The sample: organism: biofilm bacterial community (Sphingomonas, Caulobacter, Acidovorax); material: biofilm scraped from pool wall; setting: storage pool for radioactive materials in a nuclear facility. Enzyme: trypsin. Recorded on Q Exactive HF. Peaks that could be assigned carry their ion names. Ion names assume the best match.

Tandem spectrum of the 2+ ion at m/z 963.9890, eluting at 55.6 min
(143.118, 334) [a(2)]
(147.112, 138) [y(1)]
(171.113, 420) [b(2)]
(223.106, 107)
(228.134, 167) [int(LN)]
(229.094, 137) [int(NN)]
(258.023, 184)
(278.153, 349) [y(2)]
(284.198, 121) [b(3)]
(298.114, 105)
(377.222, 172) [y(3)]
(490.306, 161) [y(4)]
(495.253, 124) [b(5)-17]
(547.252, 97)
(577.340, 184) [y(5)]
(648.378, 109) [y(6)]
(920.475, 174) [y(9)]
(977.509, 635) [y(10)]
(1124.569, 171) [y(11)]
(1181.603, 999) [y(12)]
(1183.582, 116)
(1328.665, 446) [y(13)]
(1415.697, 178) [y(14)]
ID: AVLNNSFGFGGTNASLVMK
Match confidence: 99%
Could also be: none
Modifications: none
Theoretical neutral mass: 1925.9669 Da
Mass error: -1.8 ppm
Explained intensity: 89%
Bond coverage: 14 of 18
Neutral mass: 1925.963 Da
Stretches of unproven order: A1-V2, G11-N13